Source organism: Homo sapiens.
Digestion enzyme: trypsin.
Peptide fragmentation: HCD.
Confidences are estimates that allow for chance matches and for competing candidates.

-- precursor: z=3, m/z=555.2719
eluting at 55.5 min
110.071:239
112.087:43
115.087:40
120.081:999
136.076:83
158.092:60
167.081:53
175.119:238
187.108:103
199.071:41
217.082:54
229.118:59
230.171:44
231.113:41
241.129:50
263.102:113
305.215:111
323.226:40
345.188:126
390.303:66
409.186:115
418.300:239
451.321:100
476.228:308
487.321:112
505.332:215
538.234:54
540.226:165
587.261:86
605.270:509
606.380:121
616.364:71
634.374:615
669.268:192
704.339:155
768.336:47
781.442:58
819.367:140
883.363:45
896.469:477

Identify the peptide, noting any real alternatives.
[TMTpro]-LSEFDVEMSM[Oxidation]R
Confidence: highly likely, 95%
Also possible: [TMTpro]-LSEFDVEM[Oxidation]SMR - less likely, 5%
The fragments leave the site open.

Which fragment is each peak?
175.119 is y1, 409.186 is y3, 540.226 is y4, 669.268 is y5, 768.336 is y6, 883.363 is y7, 418.300 is b1, 505.332 is b2, 634.374 is b3, 781.442 is b4, 896.469 is b5, 158.092 is y1-17, 345.188 is y3-64, 476.228 is y4-64, 605.270 is y5-64, 704.339 is y6-64, 819.367 is y7-64, 487.321 is b2-18, 616.364 is b3-18, 390.303 is a1, 606.380 is a3, 199.071 is SE-18 internal, 217.082 is SE internal, 229.118 is VE internal, 263.102 is FD internal, 112.087 is R-17 immonium, 120.081 is F immonium, 305.215 is whole tag